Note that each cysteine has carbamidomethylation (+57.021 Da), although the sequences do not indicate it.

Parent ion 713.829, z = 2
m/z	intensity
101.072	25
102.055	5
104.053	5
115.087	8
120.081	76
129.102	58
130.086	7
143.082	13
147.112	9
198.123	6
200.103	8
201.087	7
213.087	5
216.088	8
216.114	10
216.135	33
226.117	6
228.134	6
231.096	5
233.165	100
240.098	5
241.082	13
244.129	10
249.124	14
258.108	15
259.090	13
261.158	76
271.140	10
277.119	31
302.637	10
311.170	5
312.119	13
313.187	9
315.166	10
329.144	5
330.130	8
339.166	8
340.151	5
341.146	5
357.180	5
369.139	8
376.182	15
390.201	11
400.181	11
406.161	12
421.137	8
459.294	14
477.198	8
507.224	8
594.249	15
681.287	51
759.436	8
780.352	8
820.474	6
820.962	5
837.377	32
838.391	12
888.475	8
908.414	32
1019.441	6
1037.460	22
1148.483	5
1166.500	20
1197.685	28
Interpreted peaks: 147.112 is y1, 376.182 is y3, 507.224 is y4, 594.249 is y5, 681.287 is y6, 341.146 is y6^2, 780.352 is y7, 837.377 is y8, 908.414 is y9, 1037.460 is y10, 261.158 is b2, 390.201 is b3, 1166.500 is b11, 129.102 is y1-H2O, 130.086 is y1-NH3, 244.129 is y2-NH3, 1019.441 is y10-H2O, 1148.483 is b11-H2O, 233.165 is a2, 201.087 is EA internal, 228.134 is AGV internal, 231.096 is EE-CO internal, 240.098 is EAG-H2O internal, 241.082 is EE-H2O internal, 249.124 is FE-CO internal, 258.108 is EAG internal, 259.090 is EE internal, 277.119 is FE internal, 312.119 is EEA-H2O internal, 315.166 is AGVS internal, 330.130 is EEA internal, 406.161 is FEE internal, 421.137 is SSMD internal, 477.198 is FEEA internal, 102.055 is E immonium, 104.053 is M immonium, 120.081 is F immonium
Best candidate: IFEEAGVSSMDNK
Probability: 0.99
Molecular formula: C60H95N15O23S; Theoretical neutral mass: 1425.6446 Da; Share of listed intensity explained: 73%; Cleavages seen: 11 of 12; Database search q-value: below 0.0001; Stretches of unproven order: I1-F2

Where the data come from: Species: Echinococcus multilocularis. Sample conditions: material: metacestode vesicle tissue; method: nanoLC C18, Q Exactive, data-dependent label-free. Digestion: trypsin. Fragmentation mode: HCD.